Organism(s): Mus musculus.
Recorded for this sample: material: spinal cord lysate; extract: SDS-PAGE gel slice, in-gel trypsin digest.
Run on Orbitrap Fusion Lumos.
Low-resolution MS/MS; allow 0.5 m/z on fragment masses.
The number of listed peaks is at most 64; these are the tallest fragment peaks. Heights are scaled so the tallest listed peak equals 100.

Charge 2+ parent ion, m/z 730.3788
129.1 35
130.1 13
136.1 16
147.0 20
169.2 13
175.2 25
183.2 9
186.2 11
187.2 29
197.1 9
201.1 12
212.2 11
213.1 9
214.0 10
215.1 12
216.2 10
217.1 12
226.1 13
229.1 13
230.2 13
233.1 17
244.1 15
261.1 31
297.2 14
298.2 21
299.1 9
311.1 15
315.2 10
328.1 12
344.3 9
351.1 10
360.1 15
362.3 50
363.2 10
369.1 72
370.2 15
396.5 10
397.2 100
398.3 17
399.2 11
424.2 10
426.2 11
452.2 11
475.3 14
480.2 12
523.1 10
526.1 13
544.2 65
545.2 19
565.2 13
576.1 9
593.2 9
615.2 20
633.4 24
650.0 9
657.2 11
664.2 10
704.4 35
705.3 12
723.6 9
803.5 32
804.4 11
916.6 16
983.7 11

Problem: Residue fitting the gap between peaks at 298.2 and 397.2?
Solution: The gap amounts to 99.0; the matching residue is valine (V) at residue mass 99.1.

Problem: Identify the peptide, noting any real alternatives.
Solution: (-17.03)-QADVM(+15.99)IVAGTLTNK
Posterior probability: 0.99
Runners-up: none

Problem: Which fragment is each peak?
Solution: 129.1 = y1-H2O; 147.0 = y1; 183.2 = b2; 244.1 = y2-NH3; 261.1 = y2; 298.2 = b3; 362.3 = y3; 363.2 = y3 M+1; 369.1 = a4; 397.2 = b4; 398.3 = b4 M+1; 475.3 = y4; 526.1 = b5-H2O; 544.2 = b5; 545.2 = b5 M+1; 633.4 = y6; 657.2 = b6; 704.4 = y7; 705.3 = y7 M+1; 803.5 = y8; 804.4 = y8 M+1; 916.6 = y9

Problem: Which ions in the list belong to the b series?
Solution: b2, b3, b4, b5 and b6.

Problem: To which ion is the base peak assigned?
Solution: m/z 397.2 is b4: the first 4 residues (QADV), charge 1+.